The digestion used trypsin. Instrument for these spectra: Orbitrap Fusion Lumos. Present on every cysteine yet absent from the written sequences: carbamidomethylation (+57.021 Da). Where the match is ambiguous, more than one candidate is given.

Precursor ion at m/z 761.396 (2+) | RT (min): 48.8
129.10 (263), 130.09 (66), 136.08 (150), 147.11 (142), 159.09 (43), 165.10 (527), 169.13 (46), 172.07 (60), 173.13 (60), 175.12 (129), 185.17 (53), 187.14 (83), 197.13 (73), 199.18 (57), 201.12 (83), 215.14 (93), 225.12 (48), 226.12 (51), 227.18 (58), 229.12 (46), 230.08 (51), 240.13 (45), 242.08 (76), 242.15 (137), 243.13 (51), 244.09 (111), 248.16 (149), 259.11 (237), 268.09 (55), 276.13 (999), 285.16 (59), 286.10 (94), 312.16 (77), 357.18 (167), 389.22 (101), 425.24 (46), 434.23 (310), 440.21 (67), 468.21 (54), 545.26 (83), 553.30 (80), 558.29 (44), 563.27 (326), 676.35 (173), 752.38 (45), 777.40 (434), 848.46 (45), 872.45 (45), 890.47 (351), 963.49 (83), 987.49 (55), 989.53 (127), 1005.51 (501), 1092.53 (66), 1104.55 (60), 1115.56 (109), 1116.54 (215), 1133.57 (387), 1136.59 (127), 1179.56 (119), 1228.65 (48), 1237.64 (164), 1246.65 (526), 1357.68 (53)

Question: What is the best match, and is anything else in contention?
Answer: FQIQDITIEGETK (prob. 0.99)

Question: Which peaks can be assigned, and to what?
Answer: 147.11 -> y1 +K, 248.16 -> y2 +T, 434.23 -> y4 +GE, 563.27 -> y5 +E, 676.35 -> y6 +I, 777.40 -> y7 +T, 1005.51 -> y9 +DI, 1133.57 -> y10 +Q, 1246.65 -> y11 +I, 276.13 -> b2 +FQ, 389.22 -> b3 +I, 129.10 -> y1-H2O, 130.09 -> y1-NH3, 545.26 -> y5-H2O, 987.49 -> y9-H2O, 1115.56 -> y10-H2O, 1116.54 -> y10-NH3, 558.29 -> y10-H2O++, 1228.65 -> y11-H2O, 259.11 -> b2-NH3, 187.14 -> internal-IT-CO, 197.13 -> internal-IT-H2O, 201.12 -> internal-DI-CO, 215.14 -> internal-IT, 225.12 -> internal-IE-H2O, 229.12 -> internal-DI, 242.15 -> internal-QI, 243.13 -> internal-IE, 244.09 -> internal-QD, 357.18 -> internal-IQD